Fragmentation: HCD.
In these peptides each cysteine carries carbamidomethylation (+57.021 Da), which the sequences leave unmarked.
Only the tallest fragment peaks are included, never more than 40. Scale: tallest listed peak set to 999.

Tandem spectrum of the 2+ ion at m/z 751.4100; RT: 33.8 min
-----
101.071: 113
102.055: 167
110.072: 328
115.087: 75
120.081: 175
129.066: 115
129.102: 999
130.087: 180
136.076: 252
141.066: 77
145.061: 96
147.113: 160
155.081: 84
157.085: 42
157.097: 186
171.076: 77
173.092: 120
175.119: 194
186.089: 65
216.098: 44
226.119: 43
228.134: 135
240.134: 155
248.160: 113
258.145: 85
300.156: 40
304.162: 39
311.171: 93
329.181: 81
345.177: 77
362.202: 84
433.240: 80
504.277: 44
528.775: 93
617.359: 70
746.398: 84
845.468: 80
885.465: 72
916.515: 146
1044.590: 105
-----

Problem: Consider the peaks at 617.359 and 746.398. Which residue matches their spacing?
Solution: The match is glutamate (E): gap 129.039, residue mass 129.043.

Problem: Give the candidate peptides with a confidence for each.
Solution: GVATEKAVELAANTK - 90%

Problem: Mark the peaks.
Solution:
- Imm-E, 102.055
- a2, 129.102
- y1-NH3, 130.087
- y1, 147.113
- internal-AT-H2O, 155.081
- b2, 157.097
- internal-AT, 173.092
- internal-AN, 186.089
- internal-NT, 216.098
- b3, 228.134
- internal-EK-H2O, 240.134
- y2, 248.160
- internal-EK, 258.145
- internal-AVE, 300.156
- b4-H2O, 311.171
- b4, 329.181
- y3-NH3, 345.177
- y3, 362.202
- y4, 433.240
- y5, 504.277
- y6, 617.359
- y7, 746.398
- y8, 845.468
- b9, 885.465
- y9, 916.515

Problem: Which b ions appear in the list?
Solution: b2, b3, b4 and b9.

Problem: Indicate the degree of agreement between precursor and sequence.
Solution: Taking 751.4147 as the calculated m/z, the error equals -6.2 ppm.

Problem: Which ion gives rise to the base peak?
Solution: m/z 129.102 corresponds to a2, i.e. the first 2 residues (GV), charge 1+, minus CO.